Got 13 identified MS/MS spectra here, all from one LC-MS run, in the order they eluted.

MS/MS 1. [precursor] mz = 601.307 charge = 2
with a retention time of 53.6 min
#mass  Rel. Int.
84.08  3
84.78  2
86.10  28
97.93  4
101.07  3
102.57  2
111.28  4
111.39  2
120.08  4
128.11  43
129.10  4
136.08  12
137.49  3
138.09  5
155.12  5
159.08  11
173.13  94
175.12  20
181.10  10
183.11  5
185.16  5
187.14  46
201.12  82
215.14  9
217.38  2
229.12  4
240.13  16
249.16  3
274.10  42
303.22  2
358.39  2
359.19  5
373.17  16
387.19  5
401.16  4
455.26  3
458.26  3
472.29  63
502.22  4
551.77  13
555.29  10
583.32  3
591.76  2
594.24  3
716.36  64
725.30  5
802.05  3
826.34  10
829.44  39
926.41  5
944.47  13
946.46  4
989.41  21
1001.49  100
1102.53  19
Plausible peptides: {"VTGDLDEPTVR": "high, 99%"}
Modifications: none
Molecular formula: C50H84N14O20
Organism: Nematostella vectensis
Order not shown by the fragments: D6-E7, P8-V10
Peak identities: 175.12 y1, 472.29 y4, 716.36 y6, 829.44 y7, 944.47 y8, 1001.49 y9, 1102.53 y10, 551.77 y10++, 201.12 b2, 373.17 b4, 455.26 y4-NH3, 583.32 y5-H2O, 183.11 b2-H2O, 240.13 b3-H2O, 173.13 a2, 159.08 internal-TG, 229.12 internal-DL, 274.10 internal-TGD, 387.19 internal-TGDL, 401.16 internal-GDLD, 86.10 imm L/I

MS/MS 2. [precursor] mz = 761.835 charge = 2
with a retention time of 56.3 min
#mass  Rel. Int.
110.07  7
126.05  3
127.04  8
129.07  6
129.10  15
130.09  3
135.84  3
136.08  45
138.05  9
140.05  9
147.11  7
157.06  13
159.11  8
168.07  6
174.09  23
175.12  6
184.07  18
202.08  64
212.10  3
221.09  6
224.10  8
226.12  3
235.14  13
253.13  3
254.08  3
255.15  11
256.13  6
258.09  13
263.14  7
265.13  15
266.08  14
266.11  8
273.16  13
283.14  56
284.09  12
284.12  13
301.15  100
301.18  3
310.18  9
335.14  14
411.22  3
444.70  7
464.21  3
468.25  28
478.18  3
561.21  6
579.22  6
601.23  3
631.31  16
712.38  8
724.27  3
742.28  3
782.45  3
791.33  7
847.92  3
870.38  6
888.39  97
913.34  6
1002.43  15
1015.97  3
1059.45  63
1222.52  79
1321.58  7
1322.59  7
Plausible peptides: {"NSVYGNPC(cam)YGTYK": "high, 99%"}
Modifications: carbamidomethylation on C8
Molecular formula: C67H95N17O22S
Organism: Nematostella vectensis
Order not shown by the fragments: N1-S2
Peak identities: 147.11 y1, 310.18 y2, 411.22 y3, 468.25 y4, 631.31 y5, 791.33 y6, 888.39 y7, 444.70 y7++, 1002.43 y8, 1059.45 y9, 1222.52 y10, 1321.58 y11, 202.08 b2, 301.15 b3, 464.21 b4, 129.10 y1-H2O, 130.09 y1-NH3, 870.38 y7-H2O, 184.07 b2-H2O, 283.14 b3-H2O, 284.12 b3-NH3, 174.09 a2, 273.16 a3, 212.10 internal-NP, 221.09 internal-YG, 235.14 internal-VY-CO, 258.09 internal-PC(cam), 263.14 internal-VY, 335.14 internal-YGN, 478.18 internal-PC(cam)YG, 579.22 internal-PC(cam)YGT, 742.28 internal-PC(cam)YGTY, 136.08 imm Y, 1322.59 y11 isotope

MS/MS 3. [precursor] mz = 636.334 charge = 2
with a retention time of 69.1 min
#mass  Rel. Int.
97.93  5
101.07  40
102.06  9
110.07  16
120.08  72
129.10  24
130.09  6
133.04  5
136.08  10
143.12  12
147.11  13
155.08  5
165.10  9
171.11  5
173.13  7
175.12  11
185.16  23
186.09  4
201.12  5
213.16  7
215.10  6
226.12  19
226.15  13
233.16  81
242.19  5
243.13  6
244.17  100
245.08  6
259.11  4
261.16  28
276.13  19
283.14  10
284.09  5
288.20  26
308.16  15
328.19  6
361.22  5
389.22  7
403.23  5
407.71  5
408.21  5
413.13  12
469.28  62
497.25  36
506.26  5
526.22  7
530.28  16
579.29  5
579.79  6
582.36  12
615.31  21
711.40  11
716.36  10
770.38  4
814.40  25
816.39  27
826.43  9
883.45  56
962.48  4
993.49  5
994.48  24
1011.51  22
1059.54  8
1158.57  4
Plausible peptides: {"IFQGDELPQPK": "high, 99%"}
Modifications: none
Molecular formula: C58H90N14O18
Organism: Nematostella vectensis
Order not shown by the fragments: P8-Q9
Peak identities: 147.11 y1, 244.17 y2, 469.28 y4, 582.36 y5, 711.40 y6, 826.43 y7, 883.45 y8, 1011.51 y9, 506.26 y9++, 1158.57 y10, 579.79 y10++, 261.16 b2, 389.22 b3, 129.10 y1-H2O, 130.09 y1-NH3, 226.15 y2-H2O, 993.49 y9-H2O, 994.48 y9-NH3, 497.25 y9-H2O++, 233.16 a2, 186.09 internal-QG, 226.12 internal-PQ, 243.13 internal-EL, 245.08 internal-DE, 276.13 internal-FQ, 101.07 imm Q, 102.06 imm E, 120.08 imm F

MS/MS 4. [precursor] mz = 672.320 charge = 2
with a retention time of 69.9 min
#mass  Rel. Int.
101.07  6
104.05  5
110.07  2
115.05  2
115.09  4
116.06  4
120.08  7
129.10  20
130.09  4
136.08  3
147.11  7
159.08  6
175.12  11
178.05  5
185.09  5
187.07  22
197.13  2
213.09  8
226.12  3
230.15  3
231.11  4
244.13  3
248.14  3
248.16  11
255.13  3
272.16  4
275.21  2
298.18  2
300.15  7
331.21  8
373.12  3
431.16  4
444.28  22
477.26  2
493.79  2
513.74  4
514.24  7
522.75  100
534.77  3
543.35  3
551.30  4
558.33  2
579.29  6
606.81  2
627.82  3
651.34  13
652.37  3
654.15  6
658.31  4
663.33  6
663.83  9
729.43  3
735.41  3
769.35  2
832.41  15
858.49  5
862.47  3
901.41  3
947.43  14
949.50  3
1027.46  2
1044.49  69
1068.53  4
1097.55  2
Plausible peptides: {"DAIPDC(cam)NNLGVR": "high, 99%"}
Modifications: carbamidomethylation on C6
Molecular formula: C54H90N18O20S
Organism: Nematostella vectensis
Order not shown by the fragments: D1-A2, C6-N7, N8-L9, G10-V11
Peak identities: 175.12 y1, 331.21 y3, 558.33 y5, 832.41 y7, 947.43 y8, 1044.49 y9, 522.75 y9++, 579.29 y10++, 187.07 b2, 300.15 b3, 1027.46 y9-NH3, 513.74 y9-H2O++, 514.24 y9-NH3++, 159.08 a2, 272.16 a3, 185.09 internal-PD-CO, 213.09 internal-PD, 373.12 internal-PDC(cam)

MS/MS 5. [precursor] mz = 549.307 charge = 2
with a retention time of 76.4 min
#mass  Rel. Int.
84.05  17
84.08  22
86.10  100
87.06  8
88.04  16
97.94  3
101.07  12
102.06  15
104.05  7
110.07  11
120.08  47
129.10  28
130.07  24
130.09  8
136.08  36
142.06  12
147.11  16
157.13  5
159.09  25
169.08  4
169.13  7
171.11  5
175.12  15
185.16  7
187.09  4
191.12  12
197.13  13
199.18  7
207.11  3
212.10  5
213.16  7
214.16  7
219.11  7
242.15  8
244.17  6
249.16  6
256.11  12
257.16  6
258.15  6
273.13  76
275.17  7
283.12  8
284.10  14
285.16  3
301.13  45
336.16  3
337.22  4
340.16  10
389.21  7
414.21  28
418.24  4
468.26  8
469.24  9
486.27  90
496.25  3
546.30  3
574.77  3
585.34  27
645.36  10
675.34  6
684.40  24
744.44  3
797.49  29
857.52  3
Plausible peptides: {"NWLVVPNQK": "high, 99%"}
Modifications: none
Molecular formula: C51H80N14O13
Organism: Nematostella vectensis
Order not shown by the fragments: N1-W2
Peak identities: 147.11 y1, 275.17 y2, 389.21 y3, 486.27 y4, 585.34 y5, 684.40 y6, 797.49 y7, 301.13 b2, 414.21 b3, 129.10 y1-H2O, 130.09 y1-NH3, 257.16 y2-H2O, 258.15 y2-NH3, 468.26 y4-H2O, 469.24 y4-NH3, 283.12 b2-H2O, 284.10 b2-NH3, 496.25 b4-NH3, 87.06 a1, 273.13 a2, 169.13 internal-VP-CO, 185.16 internal-LV-CO, 197.13 internal-VP, 212.10 internal-PN, 213.16 internal-LV, 340.16 internal-PNQ, 84.05 imm Q-NH3, 84.08 imm K-NH3, 86.10 imm L/I, 101.07 imm Q, 159.09 imm W

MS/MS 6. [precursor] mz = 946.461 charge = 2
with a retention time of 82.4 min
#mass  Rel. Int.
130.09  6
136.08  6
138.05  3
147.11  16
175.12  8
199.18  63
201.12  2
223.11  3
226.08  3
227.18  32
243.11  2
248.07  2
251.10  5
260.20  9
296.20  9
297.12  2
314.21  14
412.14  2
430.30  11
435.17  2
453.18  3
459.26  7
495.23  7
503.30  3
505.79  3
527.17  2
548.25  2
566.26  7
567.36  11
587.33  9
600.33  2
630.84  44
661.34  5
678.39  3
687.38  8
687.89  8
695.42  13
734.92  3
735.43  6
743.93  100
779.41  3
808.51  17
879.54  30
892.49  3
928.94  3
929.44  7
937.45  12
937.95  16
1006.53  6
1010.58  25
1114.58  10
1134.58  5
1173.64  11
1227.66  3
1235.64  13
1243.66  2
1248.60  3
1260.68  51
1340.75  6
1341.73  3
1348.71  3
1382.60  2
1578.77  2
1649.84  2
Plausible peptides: {"QNADDITQNIFEEAKR": "fairly high, 90%"}
Modifications: none
Molecular formula: C79H126N24O30
Organism: Nematostella vectensis
Order not shown by the fragments: Q1-N2, F11-E12, E13-K15
Peak identities: 175.12 y1, 503.30 y4, 779.41 y6, 892.49 y7, 1006.53 y8, 1134.58 y9, 1235.64 y10, 1348.71 y11, 1578.77 y13, 1649.84 y14, 243.11 b2, 226.08 b2-NH3, 297.12 b3-NH3, 412.14 b4-NH3, 527.17 b5-NH3, 937.45 precursor-H2O++, 937.95 precursor-NH3++

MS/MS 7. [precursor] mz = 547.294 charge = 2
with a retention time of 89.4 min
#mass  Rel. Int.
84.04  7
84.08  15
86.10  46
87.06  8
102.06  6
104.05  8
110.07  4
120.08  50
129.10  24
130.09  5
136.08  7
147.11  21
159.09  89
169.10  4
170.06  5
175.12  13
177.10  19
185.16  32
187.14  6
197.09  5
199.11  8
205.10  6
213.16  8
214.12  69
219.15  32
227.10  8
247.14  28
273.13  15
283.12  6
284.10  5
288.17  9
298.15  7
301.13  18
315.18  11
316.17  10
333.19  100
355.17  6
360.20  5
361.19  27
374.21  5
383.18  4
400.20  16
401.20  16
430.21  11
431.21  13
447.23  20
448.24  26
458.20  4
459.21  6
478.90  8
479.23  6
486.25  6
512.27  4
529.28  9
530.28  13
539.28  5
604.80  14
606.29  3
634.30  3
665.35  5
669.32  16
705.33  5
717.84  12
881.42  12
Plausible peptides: {"VLTDFLEEK": "fairly high, 90%"}
Modifications: none
Molecular formula: C50H80N10O17
Organism: Nematostella vectensis
Order not shown by the fragments: V1-L2, T3-D4, F5-E8
Peak identities: 147.11 y1, 665.35 y5, 881.42 y7, 213.16 b2, 129.10 y1-H2O, 130.09 y1-NH3, 185.16 a2, 84.04 imm E-H2O, 84.08 imm K-NH3, 86.10 imm L/I, 102.06 imm E, 120.08 imm F

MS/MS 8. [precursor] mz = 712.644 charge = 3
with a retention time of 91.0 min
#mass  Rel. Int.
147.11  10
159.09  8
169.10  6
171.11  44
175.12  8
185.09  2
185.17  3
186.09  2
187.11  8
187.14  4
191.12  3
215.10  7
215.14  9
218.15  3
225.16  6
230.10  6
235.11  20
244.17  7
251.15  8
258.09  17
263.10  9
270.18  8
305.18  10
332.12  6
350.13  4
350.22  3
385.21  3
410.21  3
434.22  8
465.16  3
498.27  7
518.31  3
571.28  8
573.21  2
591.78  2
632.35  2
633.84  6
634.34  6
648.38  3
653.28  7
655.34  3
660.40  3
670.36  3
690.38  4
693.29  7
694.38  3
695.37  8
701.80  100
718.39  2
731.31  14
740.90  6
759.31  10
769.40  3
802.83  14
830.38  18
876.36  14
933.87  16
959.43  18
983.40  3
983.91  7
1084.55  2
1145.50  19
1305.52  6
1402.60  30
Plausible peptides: {"GIVDFSDPC(cam)WEVC(cam)HESAK": "high, 99%"}
Modifications: carbamidomethylation on C9 and carbamidomethylation on C13
Molecular formula: C92H134N24O31S2
Organism: Nematostella vectensis
Order not shown by the fragments: G1-I2
Peak identities: 147.11 y1, 218.15 y2, 305.18 y3, 434.22 y4, 571.28 y5, 731.31 y6, 830.38 y7, 959.43 y8, 1145.50 y9, 1305.52 y10, 653.28 y10++, 1402.60 y11, 701.80 y11++, 759.31 y12++, 802.83 y13++, 876.36 y14++, 933.87 y15++, 983.40 y16++, 171.11 b2, 270.18 b3, 385.21 b4, 693.29 y11-NH3++, 187.11 internal-VD-CO, 215.10 internal-VD, 230.10 internal-PC(cam)-CO, 235.11 internal-FS, 258.09 internal-PC(cam), 263.10 internal-DF, 332.12 internal-DFS-H2O, 350.13 internal-DFS, 465.16 internal-DFSD, 573.21 internal-PC(cam)WE, 159.09 imm W, 983.91 y16++ isotope

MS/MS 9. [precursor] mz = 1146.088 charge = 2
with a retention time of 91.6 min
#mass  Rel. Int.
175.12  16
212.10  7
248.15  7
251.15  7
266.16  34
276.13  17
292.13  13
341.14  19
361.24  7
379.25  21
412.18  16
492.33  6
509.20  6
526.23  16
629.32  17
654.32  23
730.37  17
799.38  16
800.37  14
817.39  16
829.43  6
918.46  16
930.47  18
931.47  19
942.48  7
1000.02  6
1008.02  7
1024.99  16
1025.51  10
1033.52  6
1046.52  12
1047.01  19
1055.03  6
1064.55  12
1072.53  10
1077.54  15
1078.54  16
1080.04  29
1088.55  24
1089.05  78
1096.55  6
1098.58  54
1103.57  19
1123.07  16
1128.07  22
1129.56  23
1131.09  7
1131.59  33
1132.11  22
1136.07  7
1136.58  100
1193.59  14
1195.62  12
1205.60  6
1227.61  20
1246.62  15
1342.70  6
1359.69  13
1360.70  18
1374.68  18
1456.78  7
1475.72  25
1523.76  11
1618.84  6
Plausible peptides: {"KAPEYNLTFEPTAVTPIEDR": "fairly high, 90%"}
Modifications: none
Molecular formula: C103H159N25O34
Organism: Nematostella vectensis
Order not shown by the fragments: K1-A2, P3-L7, P11-A13, P16-D19
Peak identities: 175.12 y1, 629.32 y5, 730.37 y6, 829.43 y7, 1098.58 y10, 1227.61 y11, 1374.68 y12, 1475.72 y13, 1046.52 y18++, 1064.55 b9, 1193.59 b10, 1047.01 y18++ isotope

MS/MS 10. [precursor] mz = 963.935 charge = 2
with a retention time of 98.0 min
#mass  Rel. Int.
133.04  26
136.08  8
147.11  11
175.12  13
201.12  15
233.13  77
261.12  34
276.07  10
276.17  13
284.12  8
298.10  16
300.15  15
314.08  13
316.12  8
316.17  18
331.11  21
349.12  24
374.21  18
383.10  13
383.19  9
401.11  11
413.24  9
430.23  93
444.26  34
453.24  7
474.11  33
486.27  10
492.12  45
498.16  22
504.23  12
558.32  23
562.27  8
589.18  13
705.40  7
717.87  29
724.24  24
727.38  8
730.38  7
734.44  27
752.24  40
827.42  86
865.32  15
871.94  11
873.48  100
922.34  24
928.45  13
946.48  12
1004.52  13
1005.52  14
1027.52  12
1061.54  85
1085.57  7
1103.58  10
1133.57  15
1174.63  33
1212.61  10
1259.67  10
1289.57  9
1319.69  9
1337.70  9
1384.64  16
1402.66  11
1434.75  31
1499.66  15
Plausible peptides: {"C(cam)DMNFGVYIPPQAASEK": "fairly high, 90%"}
Modifications: carbamidomethylation on C1
Molecular formula: C84H127N21O27S2
Organism: Nematostella vectensis
Order not shown by the fragments: C1-D2, M3-F5, G6-V7, Y8-I9, P11-E16
Peak identities: 147.11 y1, 730.38 y7, 827.42 y8, 1103.58 y10, 1259.67 y12, 276.07 b2, 1085.57 y10-H2O, 133.04 a1, 136.08 imm Y

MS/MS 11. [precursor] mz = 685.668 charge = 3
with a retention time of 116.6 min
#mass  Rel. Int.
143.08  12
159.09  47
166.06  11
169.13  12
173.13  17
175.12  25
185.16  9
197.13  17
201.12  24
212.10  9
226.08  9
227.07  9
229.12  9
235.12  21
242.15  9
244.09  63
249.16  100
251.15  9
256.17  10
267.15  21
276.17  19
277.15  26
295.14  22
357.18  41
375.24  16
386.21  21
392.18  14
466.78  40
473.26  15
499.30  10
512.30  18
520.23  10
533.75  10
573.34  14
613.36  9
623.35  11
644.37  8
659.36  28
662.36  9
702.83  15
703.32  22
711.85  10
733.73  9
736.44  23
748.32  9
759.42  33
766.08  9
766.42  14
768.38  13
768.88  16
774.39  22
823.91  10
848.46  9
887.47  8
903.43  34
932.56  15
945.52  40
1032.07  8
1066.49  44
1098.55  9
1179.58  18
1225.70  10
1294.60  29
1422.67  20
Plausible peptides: {"YLDQIQDLYEDFHVTR": "high, 99%"}
Modifications: none
Molecular formula: C93H135N23O30
Organism: Nematostella vectensis
Order not shown by the fragments: Y1-L2
Peak identities: 175.12 y1, 276.17 y2, 375.24 y3, 512.30 y4, 659.36 y5, 774.39 y6, 903.43 y7, 1066.49 y8, 533.75 y8++, 1179.58 y9, 1294.60 y10, 1422.67 y11, 768.38 y12++, 277.15 b2, 392.18 b3, 520.23 b4, 702.83 y11-H2O++, 703.32 y11-NH3++, 249.16 a2, 173.13 internal-VT-CO, 201.12 internal-VT, 229.12 internal-LD, 242.15 internal-QI, 244.09 internal-DQ, 357.18 internal-LDQ, 768.88 y12++ isotope

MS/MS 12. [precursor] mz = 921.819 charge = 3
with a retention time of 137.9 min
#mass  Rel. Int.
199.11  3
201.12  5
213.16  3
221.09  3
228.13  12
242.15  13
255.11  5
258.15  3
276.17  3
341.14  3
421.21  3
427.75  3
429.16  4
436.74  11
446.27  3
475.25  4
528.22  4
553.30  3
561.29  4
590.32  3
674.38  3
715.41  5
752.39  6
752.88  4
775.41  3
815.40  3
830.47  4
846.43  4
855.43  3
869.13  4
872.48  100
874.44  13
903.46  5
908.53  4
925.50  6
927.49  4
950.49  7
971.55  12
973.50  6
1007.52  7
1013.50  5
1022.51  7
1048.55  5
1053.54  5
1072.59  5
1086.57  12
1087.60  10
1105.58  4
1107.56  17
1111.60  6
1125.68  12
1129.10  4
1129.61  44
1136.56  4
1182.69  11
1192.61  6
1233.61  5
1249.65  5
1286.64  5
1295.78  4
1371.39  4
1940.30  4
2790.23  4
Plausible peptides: {"YGISPENIVLYGQSIGTVPTIDLASR": "high, 99%"}
Modifications: none
Molecular formula: C124H199N31O40
Organism: Nematostella vectensis
Order not shown by the fragments: Y1-G2, I3-S4, P5-I8, G12-I15, P19-T20, L23-R26
Peak identities: 446.27 y4, 561.29 y5, 674.38 y6, 872.48 y8, 436.74 y8++, 971.55 y9, 1072.59 y10, 1129.61 y11, 221.09 b2, 421.21 b4, 874.44 b8, 973.50 b9, 1086.57 b10, 1249.65 b11, 427.75 y8-H2O++, 1111.60 y11-H2O, 199.11 internal-PT, 201.12 internal-IS, 213.16 internal-IV, 228.13 internal-NI, 341.14 internal-PEN, 553.30 internal-PENIV

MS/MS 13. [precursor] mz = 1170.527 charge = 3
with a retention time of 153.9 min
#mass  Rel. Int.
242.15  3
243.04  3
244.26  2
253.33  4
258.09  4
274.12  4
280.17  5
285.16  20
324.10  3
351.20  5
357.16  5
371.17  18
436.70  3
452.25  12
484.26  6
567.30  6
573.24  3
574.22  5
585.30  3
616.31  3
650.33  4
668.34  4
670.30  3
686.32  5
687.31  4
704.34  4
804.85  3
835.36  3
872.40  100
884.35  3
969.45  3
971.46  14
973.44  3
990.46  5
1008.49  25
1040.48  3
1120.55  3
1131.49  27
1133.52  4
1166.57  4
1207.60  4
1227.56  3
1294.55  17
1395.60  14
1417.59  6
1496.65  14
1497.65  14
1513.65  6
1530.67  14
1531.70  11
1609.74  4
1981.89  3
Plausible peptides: {"GQFSNGLFGC(cam)FSDIPLC(cam)LTTYC(cam)VPC(cam)YTFGK": "fairly high, 90%"}
Modifications: carbamidomethylation on C10, carbamidomethylation on C17, carbamidomethylation on C22 and carbamidomethylation on C25
Molecular formula: C158H229N37O46S4
Organism: Nematostella vectensis
Order not shown by the fragments: G1-L7, F8-D13, P15-C17, P24-Y26, F28-K30
Peak identities: 351.20 y3, 452.25 y4, 872.40 y7, 436.70 y7++, 971.46 y8, 1131.49 y9, 1294.55 y10, 1395.60 y11, 1496.65 y12, 1609.74 y13, 990.46 y16++, 704.34 b7, 1417.59 b13, 1530.67 b14, 573.24 b6-H2O, 574.22 b6-NH3, 686.32 b7-H2O, 687.31 b7-NH3, 1513.65 b14-NH3, 258.09 internal-PC(cam), 274.12 internal-LC(cam), 285.16 internal-NGL, 324.10 internal-YC(cam), 357.16 internal-C(cam)VP, 371.17 internal-PLC(cam), 484.26 internal-IPLC(cam), 1497.65 y12 isotope

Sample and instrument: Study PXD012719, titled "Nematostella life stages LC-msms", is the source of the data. In terms of species, the sample is from Nematostella vectensis. The peptides result from digestion with trypsin. The instrument was Q Exactive, and the fragmentation method was HCD.